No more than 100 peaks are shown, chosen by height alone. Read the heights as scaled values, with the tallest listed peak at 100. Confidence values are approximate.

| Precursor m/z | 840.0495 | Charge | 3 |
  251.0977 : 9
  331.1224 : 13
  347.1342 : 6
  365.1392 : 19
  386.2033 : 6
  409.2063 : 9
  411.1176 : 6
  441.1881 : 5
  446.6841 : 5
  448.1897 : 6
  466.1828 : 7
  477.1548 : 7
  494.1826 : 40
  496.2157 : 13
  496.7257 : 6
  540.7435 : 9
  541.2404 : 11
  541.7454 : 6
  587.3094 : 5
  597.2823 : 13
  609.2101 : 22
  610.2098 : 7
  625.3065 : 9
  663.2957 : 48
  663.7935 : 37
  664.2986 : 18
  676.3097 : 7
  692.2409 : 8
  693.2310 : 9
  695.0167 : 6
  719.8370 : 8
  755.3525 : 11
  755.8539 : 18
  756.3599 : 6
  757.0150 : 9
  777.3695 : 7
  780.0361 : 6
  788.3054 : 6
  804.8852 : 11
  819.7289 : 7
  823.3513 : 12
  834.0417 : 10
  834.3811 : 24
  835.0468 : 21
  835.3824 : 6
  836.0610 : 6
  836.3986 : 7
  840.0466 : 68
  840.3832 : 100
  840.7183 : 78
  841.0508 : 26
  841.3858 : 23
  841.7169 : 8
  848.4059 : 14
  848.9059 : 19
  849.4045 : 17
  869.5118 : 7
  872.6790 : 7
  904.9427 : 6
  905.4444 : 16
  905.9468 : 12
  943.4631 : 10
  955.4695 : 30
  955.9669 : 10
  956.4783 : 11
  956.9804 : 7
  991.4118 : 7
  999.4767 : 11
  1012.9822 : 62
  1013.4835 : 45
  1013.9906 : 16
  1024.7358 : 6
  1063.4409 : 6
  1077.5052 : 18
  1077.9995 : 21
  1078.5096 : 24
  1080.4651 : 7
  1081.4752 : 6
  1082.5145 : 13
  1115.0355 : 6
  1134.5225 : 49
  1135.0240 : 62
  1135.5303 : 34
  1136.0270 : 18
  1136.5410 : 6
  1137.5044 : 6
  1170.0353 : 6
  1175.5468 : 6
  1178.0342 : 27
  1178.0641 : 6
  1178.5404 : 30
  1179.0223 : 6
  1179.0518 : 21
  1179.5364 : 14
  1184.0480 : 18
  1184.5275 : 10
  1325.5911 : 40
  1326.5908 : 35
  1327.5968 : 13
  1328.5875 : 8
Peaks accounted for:
- b_2, 251.0977
- int. SNE, 331.1224
- b_3-18, 347.1342
- b_3, 365.1392
- y_3, 409.2063
- b_4-17, 477.1548
- b_4, 494.1826
- b_5, 609.2101
- b_5 isotope, 610.2098
- y_9(2+), 663.2957
- y_9(2+) isotope, 663.7935
- y_9(2+) 2nd isotope, 664.2986
- b_6-18, 692.2409
- b_6-17, 693.2310
- y_10(2+), 719.8370
- y_11(2+), 755.3525
- y_11(2+) isotope, 755.8539
- y_11(2+) 2nd isotope, 756.3599
- y_12(2+), 804.8852
- b_7, 823.3513
- parent-18(3+), 834.0417
- parent-17(3+), 834.3811
- parent(3+), 840.0466
- parent(3+) isotope, 840.3832
- parent(3+) 2nd isotope, 840.7183
- parent(3+) 3rd isotope, 841.0508
- y_13(2+), 848.4059
- y_13(2+) isotope, 848.9059
- y_13(2+) 2nd isotope, 849.4045
- y_14(2+), 904.9427
- y_15(2+), 955.4695
- y_15(2+) isotope, 955.9669
- b_9-18, 991.4118
- y_16(2+), 1012.9822
- y_16(2+) isotope, 1013.4835
- y_16(2+) 2nd isotope, 1013.9906
- b_10-17, 1063.4409
- y_17(2+), 1077.5052
- y_17(2+) isotope, 1077.9995
- y_17(2+) 2nd isotope, 1078.5096
- b_10, 1080.4651
- b_10 isotope, 1081.4752
- y_18(2+), 1134.5225
- y_18(2+) isotope, 1135.0240
- y_18(2+) 2nd isotope, 1135.5303
- y_18(2+) 3rd isotope, 1136.0270
- b_11-18, 1175.5468
- b_19-17(2+), 1178.0342
- y_19(2+), 1178.0641
- b_19-17(2+) isotope, 1178.5404
- b_19-17(2+) 2nd isotope, 1179.0518
- y_9, 1325.5911
- y_9 isotope, 1326.5908
- y_9 2nd isotope, 1327.5968
Proposed peptide: YSNEDTLSVALPYFWEH[Carbamidomethyl]FDK
Confidence in the match: 80%
Runners-up: another sequence or form - 20%
Neutral mass: 2517.127 Da

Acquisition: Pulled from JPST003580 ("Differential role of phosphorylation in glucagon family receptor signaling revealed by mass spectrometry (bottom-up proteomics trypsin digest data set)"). Source organism: Homo sapiens. Recorded for this sample: strain: FreeStyle 293-F; material: cells; treatment: GIP (1-42); dose: 1 µM; time: 10 min. The protease used was trypsin.